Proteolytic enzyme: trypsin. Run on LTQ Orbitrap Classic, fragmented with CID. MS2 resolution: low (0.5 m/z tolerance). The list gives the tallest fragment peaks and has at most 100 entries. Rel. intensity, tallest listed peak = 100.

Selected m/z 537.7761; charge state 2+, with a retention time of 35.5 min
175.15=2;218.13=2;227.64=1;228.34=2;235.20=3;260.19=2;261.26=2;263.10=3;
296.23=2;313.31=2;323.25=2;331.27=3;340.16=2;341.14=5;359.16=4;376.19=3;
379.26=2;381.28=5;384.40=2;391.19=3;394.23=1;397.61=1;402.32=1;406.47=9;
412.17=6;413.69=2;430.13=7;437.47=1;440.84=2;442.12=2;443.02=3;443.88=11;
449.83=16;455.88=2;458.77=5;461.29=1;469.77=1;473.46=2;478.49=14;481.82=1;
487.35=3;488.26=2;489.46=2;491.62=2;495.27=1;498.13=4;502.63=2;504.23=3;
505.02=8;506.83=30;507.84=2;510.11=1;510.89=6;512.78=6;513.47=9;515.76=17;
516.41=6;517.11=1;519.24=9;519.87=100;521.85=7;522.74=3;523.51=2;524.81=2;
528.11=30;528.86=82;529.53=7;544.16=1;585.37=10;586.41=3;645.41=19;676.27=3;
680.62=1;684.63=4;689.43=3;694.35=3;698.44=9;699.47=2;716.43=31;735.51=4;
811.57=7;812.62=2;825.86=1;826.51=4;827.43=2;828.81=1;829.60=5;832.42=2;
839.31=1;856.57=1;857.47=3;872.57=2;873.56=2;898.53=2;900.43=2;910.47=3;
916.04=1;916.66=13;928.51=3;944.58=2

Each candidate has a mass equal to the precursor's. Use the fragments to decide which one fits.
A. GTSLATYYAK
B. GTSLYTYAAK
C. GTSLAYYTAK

A - GTSLATYYAK.

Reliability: secure
Fragment assignments: 381.28 [y(3)], 645.41 [y(5)], 716.43 [y(6)], 916.66 [y(8)], 359.16 [b(4)], 694.35 [b(7)], 857.47 [b(8)], 928.51 [b(9)], 698.44 [y(6)-H2O], 811.57 [y(7)-H2O], 406.47 [y(7)-H2O++], 449.83 [y(8)-H2O++], 341.14 [b(4)-H2O], 513.47 [b(6)-H2O], 910.47 [b(9)-H2O], 331.27 [a(4)], 528.86 [p-H2O++]